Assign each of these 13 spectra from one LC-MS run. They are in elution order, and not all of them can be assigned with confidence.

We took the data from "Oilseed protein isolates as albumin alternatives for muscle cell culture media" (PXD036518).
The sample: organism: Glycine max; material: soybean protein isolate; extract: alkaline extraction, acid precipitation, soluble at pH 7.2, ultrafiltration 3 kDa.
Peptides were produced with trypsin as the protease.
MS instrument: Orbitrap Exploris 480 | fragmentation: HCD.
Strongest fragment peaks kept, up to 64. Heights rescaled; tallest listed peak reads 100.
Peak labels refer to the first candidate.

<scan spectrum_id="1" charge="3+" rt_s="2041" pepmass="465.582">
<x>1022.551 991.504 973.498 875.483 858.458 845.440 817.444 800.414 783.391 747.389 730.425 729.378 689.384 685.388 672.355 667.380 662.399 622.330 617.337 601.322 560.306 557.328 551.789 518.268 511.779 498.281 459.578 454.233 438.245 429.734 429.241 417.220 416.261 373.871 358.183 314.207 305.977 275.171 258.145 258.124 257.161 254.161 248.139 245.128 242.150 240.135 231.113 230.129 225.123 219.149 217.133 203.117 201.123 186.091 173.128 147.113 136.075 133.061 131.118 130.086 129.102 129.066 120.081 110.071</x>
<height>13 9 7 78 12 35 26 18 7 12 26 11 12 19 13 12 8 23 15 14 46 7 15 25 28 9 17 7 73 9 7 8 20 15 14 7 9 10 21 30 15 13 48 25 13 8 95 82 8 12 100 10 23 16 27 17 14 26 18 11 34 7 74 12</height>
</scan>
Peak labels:
- immonium H, 110.071
- immonium F, 120.081
- y1-H2O, 129.102
- y1-NH3, 130.086
- y1, 147.113
- a2, 248.139
- y2-H2O, 257.161
- b2-H2O, 258.124
- y2-NH3, 258.145
- y2, 275.171
- y9+++, 373.871
- y7-NH3++, 429.734
- y7++, 438.245
- precursor-H2O+++, 459.578
- int(PFPR), 498.281
- y8++, 511.779
- y9++, 560.306
- int(PRPP(ox)H), 601.322
- y5, 622.330
- int(PRPP(ox)HQ), 729.378
- y7-NH3, 858.458
- y7, 875.483
- y8, 1022.551
Possible identities: {"QFPFPRPP(ox)HQK": "25%", "QFPFPRP(ox)PHQK": "25%", "QFPFPRPPH(ox)QK": "20%"}
Same sequence; the site is what is uncertain.

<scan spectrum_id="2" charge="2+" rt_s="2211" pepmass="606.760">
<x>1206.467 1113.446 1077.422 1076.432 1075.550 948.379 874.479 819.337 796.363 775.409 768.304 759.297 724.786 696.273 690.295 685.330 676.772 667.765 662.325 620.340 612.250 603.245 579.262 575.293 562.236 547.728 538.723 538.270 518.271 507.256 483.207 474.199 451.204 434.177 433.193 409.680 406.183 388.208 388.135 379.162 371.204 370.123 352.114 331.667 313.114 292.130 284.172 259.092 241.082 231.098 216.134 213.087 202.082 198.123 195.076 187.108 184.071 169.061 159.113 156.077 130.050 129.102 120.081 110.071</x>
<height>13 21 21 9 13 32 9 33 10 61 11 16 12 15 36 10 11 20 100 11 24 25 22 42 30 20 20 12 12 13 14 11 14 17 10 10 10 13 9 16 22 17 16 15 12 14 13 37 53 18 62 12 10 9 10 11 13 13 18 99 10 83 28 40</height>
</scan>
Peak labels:
- immonium F, 120.081
- y1-H2O, 129.102
- a2, 159.113
- b2, 187.108
- y5, 685.330
- y6, 796.363
- y9, 1113.446
Possible identities: {"VSDDE(-h2o)FNNYK": "20%", "VSD(-h2o)DEFNNYK": "10%", "VSDD(-h2o)EFNNYK": "10%"}
Same sequence; the site is what is uncertain.

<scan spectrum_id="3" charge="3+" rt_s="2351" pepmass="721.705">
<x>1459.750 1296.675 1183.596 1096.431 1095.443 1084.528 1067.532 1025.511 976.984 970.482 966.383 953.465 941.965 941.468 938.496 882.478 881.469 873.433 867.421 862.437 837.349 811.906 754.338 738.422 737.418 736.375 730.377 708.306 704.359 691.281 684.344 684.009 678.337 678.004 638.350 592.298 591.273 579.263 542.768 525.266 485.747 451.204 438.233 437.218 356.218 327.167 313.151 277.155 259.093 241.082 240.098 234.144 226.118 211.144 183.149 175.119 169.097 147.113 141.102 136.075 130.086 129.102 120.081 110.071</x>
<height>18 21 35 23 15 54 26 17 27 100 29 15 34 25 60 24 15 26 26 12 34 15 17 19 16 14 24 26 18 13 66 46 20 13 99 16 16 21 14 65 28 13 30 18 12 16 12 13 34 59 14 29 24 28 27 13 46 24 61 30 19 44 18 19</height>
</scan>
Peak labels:
- immonium H, 110.071
- y1-H2O, 129.102
- y1-NH3, 130.086
- immonium Y, 136.075
- y1, 147.113
- a2, 183.149
- b2, 211.144
- int(PAG), 226.118
- int(PAGT), 327.167
- y7++, 437.218
- y8++, 485.747
- y9++, 542.768
- int(PAGTTY), 591.273
- y10++, 592.298
- y18+++, 684.009
- y18+++ M+1, 684.344
- b7, 704.359
- y12++, 730.377
- y6, 736.375
- y13++, 811.906
- y14++, 862.437
- b8, 867.421
- y7, 873.433
- y16++, 941.468
- y16++ M+1, 941.965
- y8-NH3, 953.465
- y8, 970.482
- y17++, 976.984
- y18++, 1025.511
- y9, 1084.528
- y10, 1183.596
- y11, 1296.675
- y12, 1459.750
Possible identities: {"IPAGTTYYLVNPHD(-h2o)HQNLK": "85%"}
Monoisotopic mass: 2162.0909 Da | Intensity explained: 51% | Bond coverage: 13 of 18

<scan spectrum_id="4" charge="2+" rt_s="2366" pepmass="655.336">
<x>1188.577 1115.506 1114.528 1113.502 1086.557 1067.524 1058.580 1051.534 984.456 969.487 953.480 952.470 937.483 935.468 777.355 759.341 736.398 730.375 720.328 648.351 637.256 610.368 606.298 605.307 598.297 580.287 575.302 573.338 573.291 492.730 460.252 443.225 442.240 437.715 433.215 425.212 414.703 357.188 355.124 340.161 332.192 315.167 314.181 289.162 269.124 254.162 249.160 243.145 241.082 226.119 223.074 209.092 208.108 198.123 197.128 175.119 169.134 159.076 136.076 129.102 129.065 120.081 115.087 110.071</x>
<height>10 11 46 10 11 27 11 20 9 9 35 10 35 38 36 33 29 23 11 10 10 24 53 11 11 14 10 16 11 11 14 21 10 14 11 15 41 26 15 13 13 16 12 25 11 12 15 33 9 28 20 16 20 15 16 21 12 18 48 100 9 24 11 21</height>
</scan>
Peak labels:
- immonium F, 120.081
- y1, 175.119
- b2-NH3, 226.119
- b2, 243.145
- y2, 289.162
- b3-NH3, 340.161
- b3, 357.188
- y4, 433.215
- y5, 580.287
- y8-H2O, 935.468
- y8, 953.480
- y9, 1067.524
Possible identities: {"NKNP(ox)FLFGSNR": "70%"}

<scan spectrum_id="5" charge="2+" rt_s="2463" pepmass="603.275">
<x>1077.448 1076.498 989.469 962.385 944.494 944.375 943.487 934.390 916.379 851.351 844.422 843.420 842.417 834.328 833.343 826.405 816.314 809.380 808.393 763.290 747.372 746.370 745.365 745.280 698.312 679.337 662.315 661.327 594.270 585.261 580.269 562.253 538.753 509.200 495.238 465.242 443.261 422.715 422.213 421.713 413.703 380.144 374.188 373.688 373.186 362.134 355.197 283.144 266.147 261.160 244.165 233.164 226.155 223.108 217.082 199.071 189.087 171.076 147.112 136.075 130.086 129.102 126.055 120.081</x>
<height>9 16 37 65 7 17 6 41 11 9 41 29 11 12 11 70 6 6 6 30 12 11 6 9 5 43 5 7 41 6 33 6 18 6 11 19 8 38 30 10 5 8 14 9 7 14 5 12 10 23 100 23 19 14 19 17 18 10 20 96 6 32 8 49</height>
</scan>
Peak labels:
- immonium F, 120.081
- y1-H2O, 129.102
- y1-NH3, 130.086
- immonium Y, 136.075
- y1, 147.112
- a2, 189.087
- b2-H2O, 199.071
- b2, 217.082
- y2-H2O, 226.155
- y2, 244.165
- y3-NH3, 355.197
- b3-H2O, 362.134
- b3, 380.144
- y7++, 413.703
- y4, 443.261
- y8++, 495.238
- b4-H2O, 509.200
- y9++, 538.753
- y5-H2O, 562.253
- y5, 580.269
- precursor-H2O++, 594.270
- y6-H2O, 661.327
- y6-NH3, 662.315
- y6, 679.337
- b6-H2O, 745.280
- b6, 763.290
- y7-H2O, 808.393
- y7-NH3, 809.380
- b7-H2O, 816.314
- y7, 826.405
- b7, 834.328
- a8, 934.390
- b8-H2O, 944.375
- b8, 962.385
- y8, 989.469
- y9, 1076.498
Possible identities: {"ESYFVDAQPK with a sodium ion in place of a proton (+21.982 Da); the site is not settled": "90%"}

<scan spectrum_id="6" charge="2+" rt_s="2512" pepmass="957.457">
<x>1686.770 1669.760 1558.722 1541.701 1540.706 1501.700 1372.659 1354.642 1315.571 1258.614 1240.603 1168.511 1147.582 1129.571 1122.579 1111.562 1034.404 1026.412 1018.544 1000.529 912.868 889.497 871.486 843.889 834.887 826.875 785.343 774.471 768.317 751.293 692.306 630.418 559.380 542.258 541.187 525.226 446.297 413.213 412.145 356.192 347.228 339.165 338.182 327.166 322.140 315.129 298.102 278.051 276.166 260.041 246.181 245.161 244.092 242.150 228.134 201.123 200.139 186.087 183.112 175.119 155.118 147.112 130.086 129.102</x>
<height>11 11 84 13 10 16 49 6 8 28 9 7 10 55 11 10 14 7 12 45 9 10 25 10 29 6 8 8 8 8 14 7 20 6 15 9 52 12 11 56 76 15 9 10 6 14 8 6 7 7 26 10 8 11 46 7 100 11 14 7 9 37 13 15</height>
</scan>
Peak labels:
- y1-H2O, 129.102
- y1-NH3, 130.086
- y1, 147.112
- int(VT-H2O), 183.112
- int(QG), 186.087
- a2, 200.139
- int(VT), 201.123
- b2, 228.134
- int(LQ), 242.150
- int(EN), 244.092
- y2, 246.181
- int(QGE), 315.129
- b3-H2O, 338.182
- b3-NH3, 339.165
- y3, 347.228
- b3, 356.192
- b4, 413.213
- y4, 446.297
- b5-NH3, 525.226
- b5, 542.258
- y5, 559.380
- y6, 630.418
- b7-NH3, 768.317
- y8, 774.471
- b7, 785.343
- y16-H2O++, 834.887
- y16++, 843.889
- y9-H2O, 871.486
- y9, 889.497
- y10-H2O, 1000.529
- y10, 1018.544
- y11-H2O, 1111.562
- y11, 1129.571
- y12-H2O, 1240.603
- y12, 1258.614
- y13-H2O, 1354.642
- y13, 1372.659
- y14, 1501.700
- y15-H2O, 1540.706
- y15-NH3, 1541.701
- y15, 1558.722
- y16-NH3, 1669.760
- y16, 1686.770
Possible identities: {"NLQGENEE(-h2o)EDSGAIVTVK": "30%", "NLQGENEEED(-h2o)SGAIVTVK": "30%", "NLQGENEEE(-h2o)DSGAIVTVK": "25%"}
Same sequence; the site is what is uncertain.
Protein match: Glycinin G2 (GY2, P04405) | Residues: 239-256

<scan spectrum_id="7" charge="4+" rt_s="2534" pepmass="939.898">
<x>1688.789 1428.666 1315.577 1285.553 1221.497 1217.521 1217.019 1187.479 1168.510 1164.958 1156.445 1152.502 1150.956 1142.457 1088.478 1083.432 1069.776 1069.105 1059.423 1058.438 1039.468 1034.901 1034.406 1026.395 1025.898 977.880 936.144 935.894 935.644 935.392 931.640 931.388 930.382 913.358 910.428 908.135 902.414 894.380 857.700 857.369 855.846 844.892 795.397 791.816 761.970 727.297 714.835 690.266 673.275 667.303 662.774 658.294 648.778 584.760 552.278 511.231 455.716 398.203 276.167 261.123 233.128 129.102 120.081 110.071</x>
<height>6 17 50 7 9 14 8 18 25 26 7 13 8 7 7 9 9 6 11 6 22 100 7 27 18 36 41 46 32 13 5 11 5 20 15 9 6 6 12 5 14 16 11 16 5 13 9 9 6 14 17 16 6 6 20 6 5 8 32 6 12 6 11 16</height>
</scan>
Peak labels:
- immonium H, 110.071
- immonium F, 120.081
- int(PY-CO), 233.128
- int(PY), 261.123
- y2, 276.167
- y6++, 398.203
- y7++, 455.716
- y8-H2O++, 511.231
- y4, 552.278
- y9++, 584.760
- y10++, 658.294
- b10++, 662.774
- y5, 667.303
- b5, 673.275
- b16+++, 690.266
- y11++, 714.835
- b11++, 727.297
- b12++, 791.816
- y6, 795.397
- y13++, 844.892
- b13++, 855.846
- y20+++, 857.369
- y20+++ M+1, 857.700
- y7, 910.428
- b14++, 913.358
- b7, 930.382
- precursor-H2O++++, 935.392
- precursor-NH3++++, 935.644
- precursor-NH3++++ M+1, 935.894
- precursor-NH3++++ M+2, 936.144
- b15++, 977.880
- b16-H2O++, 1025.898
- b16-NH3++, 1026.395
- b16++, 1034.901
- y8, 1039.468
- b8, 1059.423
- b25+++, 1069.105
- b17++, 1083.432
- y18++, 1152.502
- b18-NH3++, 1156.445
- b18++, 1164.958
- y9, 1168.510
- b9, 1187.479
- y19++, 1217.019
- y19++ M+1, 1217.521
- b19++, 1221.497
- y20++, 1285.553
- y10, 1315.577
- y11, 1428.666
- y13, 1688.789
Possible identities: {"EREEEQQ(deam)EQHEEQDENPYIFEEDKDFETR": "55%", "EREEEQ(deam)QEQHEEQDENPYIFEEDKDFETR": "40%"}
Same sequence; the site is what is uncertain.

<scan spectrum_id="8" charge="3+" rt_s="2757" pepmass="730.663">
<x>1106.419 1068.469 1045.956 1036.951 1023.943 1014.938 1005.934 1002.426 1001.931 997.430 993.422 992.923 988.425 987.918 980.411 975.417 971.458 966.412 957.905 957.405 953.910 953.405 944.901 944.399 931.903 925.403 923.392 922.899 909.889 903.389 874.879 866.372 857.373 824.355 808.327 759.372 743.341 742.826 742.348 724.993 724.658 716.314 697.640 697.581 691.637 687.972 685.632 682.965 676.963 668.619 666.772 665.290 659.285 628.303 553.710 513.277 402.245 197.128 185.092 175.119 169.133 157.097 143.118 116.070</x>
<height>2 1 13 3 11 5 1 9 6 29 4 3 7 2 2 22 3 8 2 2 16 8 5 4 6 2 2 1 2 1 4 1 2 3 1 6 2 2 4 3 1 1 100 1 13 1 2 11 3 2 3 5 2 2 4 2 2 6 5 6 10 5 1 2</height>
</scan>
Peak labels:
- a2, 169.133
- y1, 175.119
- b2, 197.128
- y3, 402.245
- y4-H2O, 513.277
- y9-NH3++, 553.710
- y5-NH3, 628.303
- y17+++, 665.290
- y18+++, 697.640
- precursor-H2O+++, 724.658
- precursor-NH3+++, 724.993
- y6-NH3, 742.348
- y12++, 742.826
- y6, 759.372
- y13++, 824.355
- y14-NH3++, 866.372
- y14++, 874.879
- y15++, 925.403
- y16-H2O++, 944.901
- y16++, 953.910
- y17-H2O++, 988.425
- y17++, 997.430
- y18-H2O++, 1036.951
- y18++, 1045.956
- y9-NH3, 1106.419
Possible identities: {"VPSGTTYYVVNPDNNENLR with a calcium ion in place of two protons (+37.947 Da) (unlocalised)": "90%"}

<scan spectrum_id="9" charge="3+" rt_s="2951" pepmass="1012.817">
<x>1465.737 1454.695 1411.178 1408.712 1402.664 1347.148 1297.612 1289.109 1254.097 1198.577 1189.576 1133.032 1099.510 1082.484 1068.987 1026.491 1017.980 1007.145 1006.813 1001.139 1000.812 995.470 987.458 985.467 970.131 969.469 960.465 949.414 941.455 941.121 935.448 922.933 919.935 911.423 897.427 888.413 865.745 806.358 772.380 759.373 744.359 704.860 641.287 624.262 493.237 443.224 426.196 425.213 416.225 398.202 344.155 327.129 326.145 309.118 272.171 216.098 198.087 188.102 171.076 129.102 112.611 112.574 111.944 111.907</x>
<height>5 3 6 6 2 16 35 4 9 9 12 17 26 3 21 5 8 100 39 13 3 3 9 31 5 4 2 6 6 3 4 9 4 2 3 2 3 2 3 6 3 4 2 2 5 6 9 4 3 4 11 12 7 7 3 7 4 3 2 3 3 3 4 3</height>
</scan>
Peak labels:
- a2, 188.102
- b2-H2O, 198.087
- b2, 216.098
- y2, 272.171
- b3-H2O, 326.145
- b3-NH3, 327.129
- b3, 344.155
- y4, 416.225
- b4-H2O, 425.213
- b4-NH3, 426.196
- b4, 443.224
- y9++, 493.237
- b6-H2O, 641.287
- y13++, 704.860
- y7, 759.373
- b7, 772.380
- b14-NH3++, 806.358
- y8, 888.413
- b16-NH3++, 911.423
- b16++, 919.935
- y25+++, 941.121
- y25+++ M+1, 941.455
- b17-H2O++, 960.465
- b17++, 969.469
- y26+++, 970.131
- y9, 985.467
- y18++, 987.458
- precursor-H2O+++, 1006.813
- precursor-NH3+++, 1007.145
- b18-NH3++, 1017.980
- b18++, 1026.491
- y19++, 1068.987
- y10-NH3, 1082.484
- y10, 1099.510
- y20++, 1133.032
- y21++, 1189.576
- y11, 1198.577
- y22++, 1254.097
- y23-NH3++, 1289.109
- y23++, 1297.612
- y24++, 1347.148
- y25-NH3++, 1402.664
- y13, 1408.712
- y25++, 1411.178
- y26++, 1454.695
- y14, 1465.737
Possible identities: {"QSQVSELKYEGNWGPLVNPESQQGSPR, carrying a sodium ion in place of a proton (+21.982 Da) at an undetermined site": "90%"}
Protein match: Glycinin G4 (GY4, P02858) | Residues: 533-559

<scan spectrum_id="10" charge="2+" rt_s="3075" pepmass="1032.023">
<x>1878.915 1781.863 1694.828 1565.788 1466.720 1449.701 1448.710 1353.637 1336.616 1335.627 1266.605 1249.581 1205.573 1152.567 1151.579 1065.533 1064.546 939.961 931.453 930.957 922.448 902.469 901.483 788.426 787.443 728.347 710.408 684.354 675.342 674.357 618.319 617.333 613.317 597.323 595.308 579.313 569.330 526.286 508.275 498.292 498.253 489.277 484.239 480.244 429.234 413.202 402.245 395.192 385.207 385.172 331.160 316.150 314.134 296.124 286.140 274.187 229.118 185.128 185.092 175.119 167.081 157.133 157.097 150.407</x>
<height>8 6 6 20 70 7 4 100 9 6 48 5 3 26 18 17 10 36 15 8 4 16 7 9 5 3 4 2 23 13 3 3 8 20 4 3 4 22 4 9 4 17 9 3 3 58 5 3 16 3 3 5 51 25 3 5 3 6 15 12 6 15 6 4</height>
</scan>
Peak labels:
- int(PS-CO), 157.097
- a2, 157.133
- int(PS-H2O), 167.081
- y1, 175.119
- int(PS), 185.092
- b2, 185.128
- int(EV), 229.118
- y2, 274.187
- int(N(deam)LG), 286.140
- int(PSE-H2O), 296.124
- int(PSE), 314.134
- int(SEV), 316.150
- y3, 402.245
- int(PSEV), 413.202
- int(SEVL), 429.234
- b5-H2O, 480.244
- y4, 489.277
- b5, 498.253
- int(PSEVL), 526.286
- a6, 569.330
- b6-H2O, 579.313
- b6, 597.323
- int(PSEVLS), 613.317
- y5, 617.333
- y6, 674.357
- b7, 710.408
- y7, 787.443
- y8, 902.469
- y17-H2O++, 930.957
- y17-NH3++, 931.453
- y17++, 939.961
- y9, 1065.533
- y10, 1152.567
- y11-NH3, 1249.581
- y11, 1266.605
- y12-H2O, 1335.627
- y12-NH3, 1336.616
- y12, 1353.637
- y13-H2O, 1448.710
- y13-NH3, 1449.701
- y13, 1466.720
- y14, 1565.788
- y15, 1694.828
- y16, 1781.863
- y17, 1878.915
Possible identities: {"AIPSEVLSNSYN(deam)LGQSQVR": "50%", "AIPSEVLSNSYNLGQ(deam)SQVR": "35%", "AIPSEVLSN(deam)SYNLGQSQVR": "10%"}
Same sequence; the site is what is uncertain.
Protein match: Soybean glycinin A3-B4 subunit (Q39858) | Residues: 208-226

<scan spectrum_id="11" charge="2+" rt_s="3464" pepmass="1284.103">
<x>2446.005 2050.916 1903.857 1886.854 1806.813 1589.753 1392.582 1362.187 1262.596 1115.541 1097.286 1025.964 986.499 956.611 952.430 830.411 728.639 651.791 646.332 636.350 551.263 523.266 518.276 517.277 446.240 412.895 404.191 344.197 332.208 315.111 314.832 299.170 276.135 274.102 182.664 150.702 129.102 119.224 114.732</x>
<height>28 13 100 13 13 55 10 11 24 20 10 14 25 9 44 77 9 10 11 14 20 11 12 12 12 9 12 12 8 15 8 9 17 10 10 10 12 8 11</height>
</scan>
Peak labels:
- int(GFA), 276.135
- b4, 299.170
- int(PGC(cam)), 315.111
- b5, 446.240
- b6, 517.277
- b7-H2O, 646.332
- y7, 830.411
- y16++, 952.430
- y8, 986.499
- y17++, 1025.964
- y9, 1115.541
- y10, 1262.596
- y13, 1589.753
- y15, 1806.813
- y16, 1903.857
- y17, 2050.916
Possible identities: {"GAIGFAFPGC(cam)PETFEK(fo)PQQQSSR": "40%"}

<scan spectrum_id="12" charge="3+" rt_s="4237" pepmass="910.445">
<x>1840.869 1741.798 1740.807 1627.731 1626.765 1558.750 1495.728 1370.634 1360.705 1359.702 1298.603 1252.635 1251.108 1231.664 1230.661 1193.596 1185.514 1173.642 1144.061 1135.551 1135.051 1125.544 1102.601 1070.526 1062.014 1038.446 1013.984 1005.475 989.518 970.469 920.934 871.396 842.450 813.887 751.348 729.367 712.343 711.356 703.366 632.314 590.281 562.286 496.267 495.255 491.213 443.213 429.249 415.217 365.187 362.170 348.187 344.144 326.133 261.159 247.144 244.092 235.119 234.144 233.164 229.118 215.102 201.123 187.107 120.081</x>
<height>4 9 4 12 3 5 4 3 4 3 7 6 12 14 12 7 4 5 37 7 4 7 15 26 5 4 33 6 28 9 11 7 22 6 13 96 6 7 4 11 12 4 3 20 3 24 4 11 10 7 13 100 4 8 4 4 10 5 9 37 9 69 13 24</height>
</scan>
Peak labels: no assignments
Possible identities: unassigned

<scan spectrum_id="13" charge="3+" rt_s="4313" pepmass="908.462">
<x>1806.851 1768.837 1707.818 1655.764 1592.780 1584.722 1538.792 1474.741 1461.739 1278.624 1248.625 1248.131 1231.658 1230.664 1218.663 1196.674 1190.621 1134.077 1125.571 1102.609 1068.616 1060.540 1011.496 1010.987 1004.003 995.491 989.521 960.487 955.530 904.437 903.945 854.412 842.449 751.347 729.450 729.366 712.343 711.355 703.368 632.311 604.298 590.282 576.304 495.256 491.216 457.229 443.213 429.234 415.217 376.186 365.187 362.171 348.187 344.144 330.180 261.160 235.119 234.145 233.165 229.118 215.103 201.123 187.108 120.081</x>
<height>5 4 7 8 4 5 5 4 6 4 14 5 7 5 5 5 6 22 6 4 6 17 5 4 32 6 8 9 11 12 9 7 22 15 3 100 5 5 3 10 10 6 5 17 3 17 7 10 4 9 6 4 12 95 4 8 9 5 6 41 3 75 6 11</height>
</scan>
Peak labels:
- immonium F, 120.081
- int(VD-CO), 187.108
- a2, 201.123
- int(VD), 215.103
- b2, 229.118
- int(IF-CO), 233.165
- y2, 234.145
- int(PH), 235.119
- int(IF), 261.160
- y3-H2O, 330.180
- b3, 344.144
- y3, 348.187
- y6++, 365.187
- int(DIF), 376.186
- int(SIVD), 415.217
- a4, 429.234
- b4, 457.229
- y4, 495.256
- a5, 576.304
- b5, 604.298
- y5, 632.311
- y6-H2O, 711.355
- y6-NH3, 712.343
- y6, 729.366
- y7, 842.449
- y15++, 854.412
- y16++, 903.945
- y8, 955.530
- y17++, 960.487
- y18-NH3++, 995.491
- y18++, 1004.003
- y19++, 1060.540
- y9, 1068.616
- y20-NH3++, 1125.571
- y20++, 1134.077
- y21++, 1190.621
- y11, 1196.674
- y22++, 1248.131
- y22++ M+1, 1248.625
- y13, 1461.739
- b14, 1584.722
- y14, 1592.780
- b15, 1655.764
- y15, 1707.818
- b16, 1768.837
Possible identities: {"DLDIFLSIVDMNEGALLLPHFNSK with a sodium ion in place of a proton (+21.982 Da) (unlocalised)": "90%"}